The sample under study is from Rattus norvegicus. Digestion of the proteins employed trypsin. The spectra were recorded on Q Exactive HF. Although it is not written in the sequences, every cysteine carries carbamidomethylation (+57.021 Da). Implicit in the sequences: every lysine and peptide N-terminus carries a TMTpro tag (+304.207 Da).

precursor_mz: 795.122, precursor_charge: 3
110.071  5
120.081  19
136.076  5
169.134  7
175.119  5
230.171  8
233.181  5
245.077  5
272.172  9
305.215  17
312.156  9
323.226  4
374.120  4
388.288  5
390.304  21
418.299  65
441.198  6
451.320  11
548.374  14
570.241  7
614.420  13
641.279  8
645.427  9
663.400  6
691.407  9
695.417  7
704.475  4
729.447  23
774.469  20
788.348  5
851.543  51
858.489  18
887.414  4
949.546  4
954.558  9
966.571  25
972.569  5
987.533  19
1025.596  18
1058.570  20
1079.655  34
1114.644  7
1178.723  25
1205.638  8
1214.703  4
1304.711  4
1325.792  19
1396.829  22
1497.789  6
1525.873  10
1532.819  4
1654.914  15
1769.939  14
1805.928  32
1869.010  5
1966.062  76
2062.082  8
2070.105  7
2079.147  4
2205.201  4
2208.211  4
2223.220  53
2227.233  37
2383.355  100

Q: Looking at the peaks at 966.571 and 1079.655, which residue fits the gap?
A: Spacing 113.084 -> leucine or isoleucine (L/I), residue mass 113.084.

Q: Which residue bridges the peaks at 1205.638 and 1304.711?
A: Gap 99.073: valine (V), residue mass 99.068.

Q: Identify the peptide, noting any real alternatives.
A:
#1 LPVDEEAFVIDFKPR, very high

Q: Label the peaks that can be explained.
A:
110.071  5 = ?
120.081  19 = F immonium
136.076  5 = ?
169.134  7 = ?
175.119  5 = y1
230.171  8 = ?
233.181  5 = ?
245.077  5 = int DE
272.172  9 = y2
305.215  17 = tag ion
312.156  9 = int PVD
323.226  4 = ?
374.120  4 = int DEE
388.288  5 = ?
390.304  21 = a1
418.299  65 = b1
441.198  6 = int PVDE
451.320  11 = ?
548.374  14 = ?
570.241  7 = int PVDEE
614.420  13 = b3
641.279  8 = int PVDEEA
645.427  9 = ?
663.400  6 = y8++
691.407  9 = ?
695.417  7 = ?
704.475  4 = y3
729.447  23 = b4
774.469  20 = ?
788.348  5 = ?
851.543  51 = y4
858.489  18 = b5
887.414  4 = ?
949.546  4 = y5-NH3
954.558  9 = ?
966.571  25 = y5
972.569  5 = ?
987.533  19 = b6
1025.596  18 = ?
1058.570  20 = b7
1079.655  34 = y6
1114.644  7 = ?
1178.723  25 = y7
1205.638  8 = b8
1214.703  4 = ?
1304.711  4 = b9
1325.792  19 = y8
1396.829  22 = y9
1497.789  6 = ?
1525.873  10 = y10
1532.819  4 = b11
1654.914  15 = y11
1769.939  14 = y12
1805.928  32 = ?
1869.010  5 = y13
1966.062  76 = y14
2062.082  8 = ?
2070.105  7 = ?
2079.147  4 = ?
2205.201  4 = ?
2208.211  4 = ?
2223.220  53 = ?
2227.233  37 = ?
2383.355  100 = precursor